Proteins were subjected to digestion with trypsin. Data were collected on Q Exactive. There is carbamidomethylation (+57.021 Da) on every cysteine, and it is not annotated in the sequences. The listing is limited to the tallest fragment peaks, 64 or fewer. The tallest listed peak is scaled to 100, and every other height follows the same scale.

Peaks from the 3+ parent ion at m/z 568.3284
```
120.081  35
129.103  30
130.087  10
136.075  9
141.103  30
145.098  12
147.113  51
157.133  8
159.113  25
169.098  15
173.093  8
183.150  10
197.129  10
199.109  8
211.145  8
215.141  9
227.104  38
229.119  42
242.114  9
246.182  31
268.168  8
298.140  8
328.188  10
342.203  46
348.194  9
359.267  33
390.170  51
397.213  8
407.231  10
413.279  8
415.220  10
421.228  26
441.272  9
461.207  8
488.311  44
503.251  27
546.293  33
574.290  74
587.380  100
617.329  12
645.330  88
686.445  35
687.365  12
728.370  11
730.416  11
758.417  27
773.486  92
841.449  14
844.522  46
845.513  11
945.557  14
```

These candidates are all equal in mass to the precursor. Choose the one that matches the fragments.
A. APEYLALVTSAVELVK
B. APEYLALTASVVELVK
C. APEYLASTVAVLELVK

Answer: B
The number of matched b and y ions is 12 for A, 15 for B and 9 for C.

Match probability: 0.99
Explained peaks: 147.113 -> y(1), 246.182 -> y(2), 359.267 -> y(3), 488.311 -> y(4), 587.380 -> y(5), 686.445 -> y(6), 773.486 -> y(7), 844.522 -> y(8), 945.557 -> y(9), 169.098 -> b(2), 298.140 -> b(3), 461.207 -> b(4), 574.290 -> b(5), 645.330 -> b(6), 758.417 -> b(7), 129.103 -> y(1)-H2O, 130.087 -> y(1)-NH3, 841.449 -> b(8)-H2O, 141.103 -> a(2), 546.293 -> a(5), 617.329 -> a(6), 730.416 -> a(7), 145.098 -> internal-TA-CO, 173.093 -> internal-TA, 197.129 -> internal-LT-H2O, 199.109 -> internal-PE-CO, 215.141 -> internal-LT, 227.104 -> internal-PE, 229.119 -> internal-VE, 328.188 -> internal-VVE, 342.203 -> internal-VEL, 348.194 -> internal-YLA, 390.170 -> internal-PEY, 415.220 -> internal-SVVE, 441.272 -> internal-VVEL, 503.251 -> internal-PEYL, 136.075 -> imm. Y